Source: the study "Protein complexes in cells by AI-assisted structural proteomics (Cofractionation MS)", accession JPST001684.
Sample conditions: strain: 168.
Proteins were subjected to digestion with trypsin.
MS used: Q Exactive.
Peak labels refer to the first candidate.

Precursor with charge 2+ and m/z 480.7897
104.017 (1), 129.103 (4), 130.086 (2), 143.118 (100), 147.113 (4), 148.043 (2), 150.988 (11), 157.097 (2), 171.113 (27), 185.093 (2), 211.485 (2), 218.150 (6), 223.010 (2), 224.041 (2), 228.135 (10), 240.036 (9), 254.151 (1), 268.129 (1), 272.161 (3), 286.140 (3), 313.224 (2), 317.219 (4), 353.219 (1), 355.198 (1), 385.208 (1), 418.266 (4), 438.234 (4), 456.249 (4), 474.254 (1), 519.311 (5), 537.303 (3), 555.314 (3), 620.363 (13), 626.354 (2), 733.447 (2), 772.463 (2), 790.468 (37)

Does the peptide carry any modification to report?
No, none.

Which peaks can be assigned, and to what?
129.103 (y1-H2O); 130.086 (y1-NH3); 143.118 (a2); 147.113 (y1); 157.097 (int VG); 171.113 (b2); 218.150 (y2); 228.135 (b3); 254.151 (int GLT-H2O); 272.161 (int GLT); 317.219 (y3); 418.266 (y4); 519.311 (y5); 620.363 (y6); 626.354 (b7-H2O); 733.447 (y7); 772.463 (y8-H2O); 790.468 (y8)

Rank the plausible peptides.
AVGLTTTVAK
ID confidence: high

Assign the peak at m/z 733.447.
The ion observed at m/z 733.447 is y7. It represents the last 7 residues (LTTTVAK), charge 1+.

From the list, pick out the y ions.
y1, y2, y3, y4, y5, y6, y7 and y8.

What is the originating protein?
Putative TrmH family tRNA/rRNA methyltransferase YacO (yacO, Q06753), residues 133 to 142.

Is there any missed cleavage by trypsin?
Zero missed sites.